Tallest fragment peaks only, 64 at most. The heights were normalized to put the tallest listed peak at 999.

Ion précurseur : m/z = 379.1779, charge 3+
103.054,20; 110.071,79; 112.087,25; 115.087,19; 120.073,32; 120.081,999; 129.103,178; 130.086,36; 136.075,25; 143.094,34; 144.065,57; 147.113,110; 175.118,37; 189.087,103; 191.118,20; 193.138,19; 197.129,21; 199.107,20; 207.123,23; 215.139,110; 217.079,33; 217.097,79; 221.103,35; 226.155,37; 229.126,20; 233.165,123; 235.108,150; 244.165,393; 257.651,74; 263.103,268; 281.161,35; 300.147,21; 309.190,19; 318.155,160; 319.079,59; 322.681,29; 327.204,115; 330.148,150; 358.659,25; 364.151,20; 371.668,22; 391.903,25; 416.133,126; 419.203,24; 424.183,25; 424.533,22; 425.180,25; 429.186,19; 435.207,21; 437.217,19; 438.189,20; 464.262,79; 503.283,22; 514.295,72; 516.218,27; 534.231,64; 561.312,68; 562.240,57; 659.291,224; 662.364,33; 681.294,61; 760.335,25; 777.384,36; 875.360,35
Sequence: LFDTPHT(+79.97)PK
Estimated probability: 99%
PTMs: phosphorylation on T7; Calculated monoisotopic mass: 1134.5111 Da; Precursor error: +0.7 ppm; Explained intensity: 71%; Neutral mass: 1134.512 Da; Order not shown by the fragments: L1-F2
Peak annotations: y1 at 147.113 | y2 at 244.165 | y3 at 425.180 | y4 at 562.240 | y5 at 659.291 | y5^2 at 330.148 | y6 at 760.335 | y7 at 875.360 | y7^2 at 438.189 | y1-18 at 129.103 | y1-17 at 130.086 | y2-18 at 226.155 | y3-98 at 327.204 | y4-98 at 464.262 | y5-98 at 561.312 | y5-98^2 at 281.161 | y6-98 at 662.364 | y6-18^2 at 371.668 | y7-98 at 777.384 | y7-18^2 at 429.186 | a2 at 233.165 | internal TP at 199.107 | internal FD-28 at 235.108 | internal FD at 263.103 | internal HT(+79.97) at 319.079 | internal FDT at 364.151 | internal PHT(+79.97) at 416.133 | imm(H) at 110.071 | imm(F) at 120.081

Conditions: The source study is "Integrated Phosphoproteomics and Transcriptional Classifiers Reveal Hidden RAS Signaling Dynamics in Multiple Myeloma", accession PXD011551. Taxon: Homo sapiens. Sample conditions: health: multiple myeloma; strain: MM.1S; extract: phosphopeptide enrichment (Fe3+-IMAC). The sample was digested using trypsin. The peptide ions were fragmented by HCD; the mass spectrometer was Q Exactive Plus.